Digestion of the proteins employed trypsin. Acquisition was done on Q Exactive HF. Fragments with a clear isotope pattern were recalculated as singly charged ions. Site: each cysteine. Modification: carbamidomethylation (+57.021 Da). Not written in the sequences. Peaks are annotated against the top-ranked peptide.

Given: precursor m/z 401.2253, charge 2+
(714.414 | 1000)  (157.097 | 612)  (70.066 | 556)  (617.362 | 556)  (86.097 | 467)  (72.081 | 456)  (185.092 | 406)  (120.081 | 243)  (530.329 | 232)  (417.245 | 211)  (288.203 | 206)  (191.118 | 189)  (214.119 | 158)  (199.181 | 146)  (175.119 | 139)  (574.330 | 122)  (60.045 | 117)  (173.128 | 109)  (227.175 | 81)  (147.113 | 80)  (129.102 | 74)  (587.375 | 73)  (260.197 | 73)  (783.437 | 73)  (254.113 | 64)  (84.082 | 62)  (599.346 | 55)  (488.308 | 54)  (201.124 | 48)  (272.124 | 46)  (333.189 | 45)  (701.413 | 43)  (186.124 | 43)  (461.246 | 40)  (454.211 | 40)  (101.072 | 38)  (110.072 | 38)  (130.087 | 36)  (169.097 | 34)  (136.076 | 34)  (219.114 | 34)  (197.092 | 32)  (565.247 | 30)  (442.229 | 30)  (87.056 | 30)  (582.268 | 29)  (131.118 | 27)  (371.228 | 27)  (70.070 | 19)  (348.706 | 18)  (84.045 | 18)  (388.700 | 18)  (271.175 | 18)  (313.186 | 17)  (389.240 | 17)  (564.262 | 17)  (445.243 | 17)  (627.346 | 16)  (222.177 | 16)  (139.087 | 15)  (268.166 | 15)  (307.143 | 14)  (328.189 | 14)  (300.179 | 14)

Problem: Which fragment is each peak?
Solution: 714.414: y6; 157.097: a2; 70.066: P immonium; 617.362: y5; 86.097: L/I immonium; 185.092: b2; 530.329: y4; 417.245: y3; 288.203: y2; 175.119: y1; 60.045: a1; 173.128: internal SL-CO; 254.113: b3-H2O; 599.346: y5-H2O; 201.124: internal SL; 272.124: b3; 348.706: y6-H2O++; 84.045: E-H2O immonium; 271.175: y2-NH3; 300.179: y5-H2O++

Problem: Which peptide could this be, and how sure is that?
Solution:
1. SPSLELR - almost certain

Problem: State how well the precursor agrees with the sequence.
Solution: Error -4.0 ppm vs. calculated m/z 401.2269.

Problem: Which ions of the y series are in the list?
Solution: y1, y2, y3, y4, y5 and y6.